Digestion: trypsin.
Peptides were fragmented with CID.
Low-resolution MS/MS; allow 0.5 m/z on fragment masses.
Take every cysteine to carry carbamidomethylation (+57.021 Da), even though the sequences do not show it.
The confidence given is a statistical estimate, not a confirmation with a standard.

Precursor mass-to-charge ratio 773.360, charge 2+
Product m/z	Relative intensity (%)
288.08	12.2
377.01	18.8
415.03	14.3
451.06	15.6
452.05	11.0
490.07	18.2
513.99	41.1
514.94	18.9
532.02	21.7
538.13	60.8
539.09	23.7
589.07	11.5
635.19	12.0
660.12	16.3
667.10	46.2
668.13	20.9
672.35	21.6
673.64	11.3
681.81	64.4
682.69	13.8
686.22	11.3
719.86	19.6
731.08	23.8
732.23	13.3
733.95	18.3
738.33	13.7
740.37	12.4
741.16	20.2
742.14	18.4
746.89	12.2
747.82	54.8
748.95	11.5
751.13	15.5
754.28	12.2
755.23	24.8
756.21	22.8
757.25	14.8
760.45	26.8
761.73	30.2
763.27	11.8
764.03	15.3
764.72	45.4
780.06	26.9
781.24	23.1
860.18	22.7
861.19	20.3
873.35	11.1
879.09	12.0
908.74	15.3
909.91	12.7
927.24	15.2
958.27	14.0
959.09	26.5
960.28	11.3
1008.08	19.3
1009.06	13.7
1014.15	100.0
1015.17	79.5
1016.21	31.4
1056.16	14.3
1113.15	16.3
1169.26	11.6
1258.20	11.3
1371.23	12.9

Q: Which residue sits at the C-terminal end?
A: The residue is arginine (R).

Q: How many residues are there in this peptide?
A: A total of 13 residues.

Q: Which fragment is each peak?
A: 288.08 -> y2; 451.06 -> y3; 538.13 -> y4; 667.10 -> y5; 927.24 -> y7; 1014.15 -> y8; 672.35 -> y11(2+); 532.02 -> b5; 879.09 -> b8; 1008.08 -> b9; 1258.20 -> b11; 415.03 -> b4-18; 513.99 -> b5-18; 764.03 -> prec-18(2+); 514.94 -> b5-18 isotope; 539.09 -> y4 isotope; 668.13 -> y5 isotope; 1009.06 -> b9 isotope; 1015.17 -> y8 isotope

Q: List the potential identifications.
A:
1) SDETVSM(ox)IESYLR (very strong, 99%)

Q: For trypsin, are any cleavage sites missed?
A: Zero.